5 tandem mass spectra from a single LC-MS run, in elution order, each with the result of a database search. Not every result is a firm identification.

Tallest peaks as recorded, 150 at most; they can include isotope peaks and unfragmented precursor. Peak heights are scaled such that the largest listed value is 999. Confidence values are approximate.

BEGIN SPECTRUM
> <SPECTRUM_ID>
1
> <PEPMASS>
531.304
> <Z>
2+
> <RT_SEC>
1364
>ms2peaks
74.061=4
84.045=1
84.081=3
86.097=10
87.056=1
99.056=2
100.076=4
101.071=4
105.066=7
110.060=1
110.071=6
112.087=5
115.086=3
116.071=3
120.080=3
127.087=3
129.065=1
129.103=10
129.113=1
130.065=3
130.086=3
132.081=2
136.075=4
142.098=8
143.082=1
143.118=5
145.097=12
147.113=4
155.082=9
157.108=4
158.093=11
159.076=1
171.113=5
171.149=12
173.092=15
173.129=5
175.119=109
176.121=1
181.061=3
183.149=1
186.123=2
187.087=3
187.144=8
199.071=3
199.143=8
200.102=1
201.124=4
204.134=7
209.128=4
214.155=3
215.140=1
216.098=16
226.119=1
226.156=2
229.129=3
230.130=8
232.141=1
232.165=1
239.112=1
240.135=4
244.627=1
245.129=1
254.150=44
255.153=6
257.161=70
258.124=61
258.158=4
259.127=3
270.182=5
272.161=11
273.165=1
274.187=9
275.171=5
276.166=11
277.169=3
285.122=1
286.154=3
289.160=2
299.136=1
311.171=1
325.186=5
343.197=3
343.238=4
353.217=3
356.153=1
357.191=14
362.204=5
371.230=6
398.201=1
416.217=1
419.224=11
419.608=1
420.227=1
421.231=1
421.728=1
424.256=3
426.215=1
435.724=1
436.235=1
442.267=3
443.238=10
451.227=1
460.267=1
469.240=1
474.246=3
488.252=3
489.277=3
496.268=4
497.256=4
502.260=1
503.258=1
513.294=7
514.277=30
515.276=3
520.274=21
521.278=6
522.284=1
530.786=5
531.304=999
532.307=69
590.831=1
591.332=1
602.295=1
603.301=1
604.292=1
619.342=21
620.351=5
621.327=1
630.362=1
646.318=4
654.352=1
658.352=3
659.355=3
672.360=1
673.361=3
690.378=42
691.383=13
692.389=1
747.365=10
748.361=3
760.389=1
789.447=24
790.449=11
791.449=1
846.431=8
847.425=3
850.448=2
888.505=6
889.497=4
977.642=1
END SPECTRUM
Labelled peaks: no ion series assigned
Suggested sequence: unassigned
Precursor neutral mass: 1060.593 Da

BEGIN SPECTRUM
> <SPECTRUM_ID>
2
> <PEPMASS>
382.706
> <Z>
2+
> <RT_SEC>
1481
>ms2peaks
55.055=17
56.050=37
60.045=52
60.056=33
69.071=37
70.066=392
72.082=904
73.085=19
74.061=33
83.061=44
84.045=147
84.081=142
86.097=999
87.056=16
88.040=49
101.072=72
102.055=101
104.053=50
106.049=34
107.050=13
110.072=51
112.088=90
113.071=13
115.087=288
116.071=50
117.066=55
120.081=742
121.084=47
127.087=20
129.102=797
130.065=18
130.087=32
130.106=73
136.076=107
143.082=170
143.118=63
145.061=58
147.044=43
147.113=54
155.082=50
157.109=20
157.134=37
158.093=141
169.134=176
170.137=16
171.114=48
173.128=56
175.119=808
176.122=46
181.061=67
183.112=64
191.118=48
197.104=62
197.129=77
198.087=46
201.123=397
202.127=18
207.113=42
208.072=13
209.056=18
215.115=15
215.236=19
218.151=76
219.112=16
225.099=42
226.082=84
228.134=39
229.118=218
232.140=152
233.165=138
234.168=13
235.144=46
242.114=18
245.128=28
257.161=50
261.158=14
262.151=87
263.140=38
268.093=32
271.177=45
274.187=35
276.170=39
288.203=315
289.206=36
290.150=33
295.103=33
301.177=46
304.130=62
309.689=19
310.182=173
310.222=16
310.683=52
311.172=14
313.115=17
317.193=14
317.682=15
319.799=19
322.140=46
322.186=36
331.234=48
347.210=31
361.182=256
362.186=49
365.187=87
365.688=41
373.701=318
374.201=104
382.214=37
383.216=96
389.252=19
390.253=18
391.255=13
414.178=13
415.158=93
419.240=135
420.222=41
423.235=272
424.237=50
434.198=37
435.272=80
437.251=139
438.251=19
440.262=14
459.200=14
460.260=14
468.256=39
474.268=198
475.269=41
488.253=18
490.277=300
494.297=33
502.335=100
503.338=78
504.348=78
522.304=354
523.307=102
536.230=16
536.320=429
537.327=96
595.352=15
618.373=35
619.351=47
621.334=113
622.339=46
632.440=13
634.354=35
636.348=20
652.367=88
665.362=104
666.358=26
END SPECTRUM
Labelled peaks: no ion series assigned
Suggested sequence: unassigned
Precursor neutral mass: 763.397 Da

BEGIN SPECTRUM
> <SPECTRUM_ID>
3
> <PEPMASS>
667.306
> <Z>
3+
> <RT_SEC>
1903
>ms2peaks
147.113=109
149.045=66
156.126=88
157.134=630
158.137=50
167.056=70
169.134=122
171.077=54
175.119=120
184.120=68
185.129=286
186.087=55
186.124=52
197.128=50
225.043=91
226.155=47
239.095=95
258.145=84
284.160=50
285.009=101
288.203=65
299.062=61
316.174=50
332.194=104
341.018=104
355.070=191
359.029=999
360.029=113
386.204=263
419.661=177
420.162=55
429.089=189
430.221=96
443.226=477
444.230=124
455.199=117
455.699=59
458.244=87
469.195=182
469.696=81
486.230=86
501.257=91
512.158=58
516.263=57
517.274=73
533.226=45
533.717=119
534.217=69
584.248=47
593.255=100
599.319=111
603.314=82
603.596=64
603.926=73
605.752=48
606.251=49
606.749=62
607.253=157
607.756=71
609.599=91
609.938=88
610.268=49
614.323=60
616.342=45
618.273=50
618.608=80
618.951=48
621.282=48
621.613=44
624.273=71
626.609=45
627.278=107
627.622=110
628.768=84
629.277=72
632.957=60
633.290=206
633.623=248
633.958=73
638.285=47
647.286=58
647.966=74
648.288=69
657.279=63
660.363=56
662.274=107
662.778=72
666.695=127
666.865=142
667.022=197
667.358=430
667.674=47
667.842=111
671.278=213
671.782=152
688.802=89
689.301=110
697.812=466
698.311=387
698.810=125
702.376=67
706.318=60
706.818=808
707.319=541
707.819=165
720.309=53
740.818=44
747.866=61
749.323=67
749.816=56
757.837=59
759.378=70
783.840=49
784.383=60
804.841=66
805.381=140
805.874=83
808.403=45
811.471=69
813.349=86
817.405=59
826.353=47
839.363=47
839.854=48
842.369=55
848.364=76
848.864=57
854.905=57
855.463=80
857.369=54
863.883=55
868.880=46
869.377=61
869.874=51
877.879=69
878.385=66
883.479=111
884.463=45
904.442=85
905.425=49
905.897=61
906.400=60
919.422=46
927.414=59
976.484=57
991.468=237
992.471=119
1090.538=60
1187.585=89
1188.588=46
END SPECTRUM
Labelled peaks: no ion series assigned
Suggested sequence: not identified
Precursor neutral mass: 1998.896 Da

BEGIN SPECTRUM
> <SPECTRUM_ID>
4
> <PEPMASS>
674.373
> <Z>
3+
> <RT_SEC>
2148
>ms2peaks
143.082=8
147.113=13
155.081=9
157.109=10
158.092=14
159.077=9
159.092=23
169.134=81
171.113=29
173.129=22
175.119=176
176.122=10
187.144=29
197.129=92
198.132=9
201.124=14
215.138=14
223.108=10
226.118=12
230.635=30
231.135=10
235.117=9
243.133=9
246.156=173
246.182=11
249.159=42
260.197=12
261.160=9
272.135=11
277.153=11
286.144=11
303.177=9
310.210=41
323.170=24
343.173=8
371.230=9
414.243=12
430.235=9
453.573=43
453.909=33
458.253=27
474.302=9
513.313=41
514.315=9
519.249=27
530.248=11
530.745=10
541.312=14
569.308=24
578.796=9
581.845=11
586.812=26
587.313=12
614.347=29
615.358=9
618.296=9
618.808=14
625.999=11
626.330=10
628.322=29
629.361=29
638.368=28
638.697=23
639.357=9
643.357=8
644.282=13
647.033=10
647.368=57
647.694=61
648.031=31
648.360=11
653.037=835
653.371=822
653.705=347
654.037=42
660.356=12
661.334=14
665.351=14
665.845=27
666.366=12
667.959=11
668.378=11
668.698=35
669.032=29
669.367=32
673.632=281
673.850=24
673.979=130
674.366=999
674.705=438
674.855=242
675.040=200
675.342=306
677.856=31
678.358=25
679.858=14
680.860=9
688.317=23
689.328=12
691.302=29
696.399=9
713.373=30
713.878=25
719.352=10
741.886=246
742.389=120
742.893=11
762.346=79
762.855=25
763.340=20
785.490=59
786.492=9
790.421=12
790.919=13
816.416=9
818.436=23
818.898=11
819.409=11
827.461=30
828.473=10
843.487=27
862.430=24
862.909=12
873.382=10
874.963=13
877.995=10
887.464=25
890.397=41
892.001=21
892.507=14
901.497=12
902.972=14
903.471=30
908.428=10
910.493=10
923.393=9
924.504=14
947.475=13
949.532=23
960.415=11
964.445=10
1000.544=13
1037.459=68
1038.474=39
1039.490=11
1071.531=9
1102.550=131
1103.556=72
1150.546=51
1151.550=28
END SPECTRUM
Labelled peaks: no ion series assigned
Suggested sequence: not identified
Precursor neutral mass: 2020.097 Da

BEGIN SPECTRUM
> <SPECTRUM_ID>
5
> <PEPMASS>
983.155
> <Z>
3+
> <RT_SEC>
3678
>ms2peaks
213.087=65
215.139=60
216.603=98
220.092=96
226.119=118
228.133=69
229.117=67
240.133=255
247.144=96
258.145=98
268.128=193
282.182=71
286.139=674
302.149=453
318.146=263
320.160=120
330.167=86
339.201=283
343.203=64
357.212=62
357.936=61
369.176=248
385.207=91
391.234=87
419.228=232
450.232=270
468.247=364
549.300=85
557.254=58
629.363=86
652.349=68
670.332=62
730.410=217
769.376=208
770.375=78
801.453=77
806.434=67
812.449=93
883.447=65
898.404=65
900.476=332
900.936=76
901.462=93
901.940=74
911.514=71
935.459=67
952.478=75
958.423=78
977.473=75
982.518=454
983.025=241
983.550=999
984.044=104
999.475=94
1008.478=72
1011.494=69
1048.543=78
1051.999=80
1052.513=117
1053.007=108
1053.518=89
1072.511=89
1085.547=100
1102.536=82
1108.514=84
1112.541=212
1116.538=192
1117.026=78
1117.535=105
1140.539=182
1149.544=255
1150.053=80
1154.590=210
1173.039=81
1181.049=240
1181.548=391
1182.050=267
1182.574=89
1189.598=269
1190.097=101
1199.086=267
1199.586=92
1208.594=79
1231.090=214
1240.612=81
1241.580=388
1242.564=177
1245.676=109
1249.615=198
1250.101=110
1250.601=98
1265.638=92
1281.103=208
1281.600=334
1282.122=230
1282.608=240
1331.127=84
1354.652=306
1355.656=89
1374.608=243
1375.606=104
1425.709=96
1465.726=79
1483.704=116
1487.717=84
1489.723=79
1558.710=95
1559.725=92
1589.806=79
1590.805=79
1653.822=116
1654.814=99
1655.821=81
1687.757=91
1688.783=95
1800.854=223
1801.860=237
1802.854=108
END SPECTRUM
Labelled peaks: no ion series assigned
Suggested sequence: none found
Precursor neutral mass: 2946.443 Da
Some peaks fit a peptide that may have been co-isolated: EGVVTVEESNTFGLELELTEGM(ox)RFDK, charge 3, m/z 982.48; its peaks: b3 286.139, b4 385.207, y7 898.404, y9 1112.541, y10 1241.580, y12 1483.704, y14 1653.822

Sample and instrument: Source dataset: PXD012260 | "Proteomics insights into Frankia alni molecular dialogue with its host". The sample was taken from Frankia alni ACN14a. Recorded for this sample: strain: ACN14a. Digestion enzyme: trypsin. Acquisition instrument: Q Exactive.